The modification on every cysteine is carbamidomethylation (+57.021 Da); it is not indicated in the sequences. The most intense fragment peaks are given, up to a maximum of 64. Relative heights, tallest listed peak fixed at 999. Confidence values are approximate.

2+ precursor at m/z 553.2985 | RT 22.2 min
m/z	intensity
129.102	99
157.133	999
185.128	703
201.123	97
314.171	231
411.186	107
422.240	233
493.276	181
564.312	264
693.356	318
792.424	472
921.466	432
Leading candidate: ALEVEAAGFAK
Confidence in the match: uncertain, 50%
Alternative assignments: AIEVEAAGFAK (uncertain, 50%)
Precursor neutral mass: 1104.582 Da
Peaks accounted for under the best match:
y(4)	422.24
y(5)	493.28
y(6)	564.31
y(7)	693.36
y(8)	792.42
y(9)	921.47
b(2)	185.13
b(3)	314.17
y(1)-H2O	129.10
y(2)-NH3	201.12
a(2)	157.13

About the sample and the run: Conditions of this sample: material: biological traces on historical clothing; extract: SDS-PAGE single band, trypsin digest. Peptides were produced with trypsin as the protease. Acquisition instrument: Orbitrap Astral.